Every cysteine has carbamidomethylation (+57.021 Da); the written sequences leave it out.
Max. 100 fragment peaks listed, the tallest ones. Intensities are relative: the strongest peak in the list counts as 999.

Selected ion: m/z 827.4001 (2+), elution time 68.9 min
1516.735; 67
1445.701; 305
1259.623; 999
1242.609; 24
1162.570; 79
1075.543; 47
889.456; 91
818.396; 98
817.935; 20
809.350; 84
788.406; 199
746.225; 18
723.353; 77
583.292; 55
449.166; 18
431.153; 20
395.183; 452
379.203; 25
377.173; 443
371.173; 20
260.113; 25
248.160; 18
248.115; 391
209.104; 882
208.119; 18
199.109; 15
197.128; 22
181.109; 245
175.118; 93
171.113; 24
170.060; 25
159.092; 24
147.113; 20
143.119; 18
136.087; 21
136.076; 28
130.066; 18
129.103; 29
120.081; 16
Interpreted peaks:
  159.092 Imm-W
  171.113 int. TP-CO
  175.118 y1
  181.109 a2
  199.109 int. TP
  209.104 b2
  371.173 int. WPS
  377.173 b3-H2O
  395.183 b3
  723.353 y12++
  788.406 y7
  818.396 p-H2O++
  889.456 y8
  1075.543 y9
  1162.570 y10
  1259.623 y11
  1445.701 y12
  1516.735 y13
Proposed peptide: HAWPSWTPTANMVR (confidence 99%)
Chemical formula: C75H108N22O19S | Calculated monoisotopic mass: 1652.7882 Da | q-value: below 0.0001 | Source protein: ErfK/YbiS/YcfS/YnhG family protein (Pden_0807, A1B075) | Residues: 119-132 | Residues the ladder does not order: P8-V13

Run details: The sample analysed here came from Paracoccus denitrificans PD1222. Mid-exponential cells in minimal medium with succinate or glycolate; SDS lysis with heat and sonication, TCEP reduction, iodoacetamide alkylation, SP3 cleanup, trypsin digestion, C18 desalting; LC-MS/MS on Q Exactive. Sample details: strain: PD1222; material: cells; time: mid-exponential phase; extract: SDS lysate, tryptic peptides (SP3). The sample was digested using trypsin. Instrument | Q Exactive.